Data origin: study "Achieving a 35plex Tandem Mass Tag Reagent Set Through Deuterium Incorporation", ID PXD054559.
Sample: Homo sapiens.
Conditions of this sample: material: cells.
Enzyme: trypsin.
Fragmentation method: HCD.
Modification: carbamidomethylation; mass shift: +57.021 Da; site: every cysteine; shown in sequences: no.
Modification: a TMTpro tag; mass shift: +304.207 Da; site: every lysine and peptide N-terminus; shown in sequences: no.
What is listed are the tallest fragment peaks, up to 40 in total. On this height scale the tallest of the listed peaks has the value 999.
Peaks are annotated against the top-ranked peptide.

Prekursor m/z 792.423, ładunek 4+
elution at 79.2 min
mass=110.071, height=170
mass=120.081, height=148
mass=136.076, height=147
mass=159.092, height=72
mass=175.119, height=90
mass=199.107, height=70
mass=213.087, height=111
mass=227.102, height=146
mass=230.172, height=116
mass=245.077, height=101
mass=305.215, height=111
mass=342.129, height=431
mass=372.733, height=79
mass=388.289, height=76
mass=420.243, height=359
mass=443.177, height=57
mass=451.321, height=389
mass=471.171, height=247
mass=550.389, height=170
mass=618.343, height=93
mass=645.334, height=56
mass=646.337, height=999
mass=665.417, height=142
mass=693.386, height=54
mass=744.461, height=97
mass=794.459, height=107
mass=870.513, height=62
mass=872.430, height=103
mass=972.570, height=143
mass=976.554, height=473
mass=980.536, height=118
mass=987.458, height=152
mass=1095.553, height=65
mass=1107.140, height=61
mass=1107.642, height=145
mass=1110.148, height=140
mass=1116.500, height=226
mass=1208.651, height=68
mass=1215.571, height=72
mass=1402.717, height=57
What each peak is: 159.092 imm(W), 199.107 internal PE-CO, 213.087 internal PD, 227.102 internal PE, 245.077 internal ED, 305.215 intact tag, 342.129 internal PED, 420.243 b1+, 451.321 y1+, 471.171 internal EPED, 550.389 y2+, 618.343 a3+, 646.337 b3+, 665.417 y3+, 744.461 internal PDVK, 794.459 y4+, 870.513 y9++, 872.430 b5+, 972.570 internal PDVKLD, 976.554 y11++, 980.536 y5+, 987.458 b6+, 1116.500 b7+, 1208.651 y7+, 1215.571 b8+
Peptide candidates:
1. DPEPEDEVPDVKLDWEDVK | firm, 99%
Modified residues: only the fixed ones
Elemental formula: C123[13C]21H223N25[15N]6O47
Monoisotopic mass: 3165.6539 Da
Protein match: Small ribosomal subunit protein uS5m (MRPS5, P82675)
Residues: 394-412
Residues the ladder does not order: P2-E3, P4-E5, P9-D10, V11-K12, L13-D14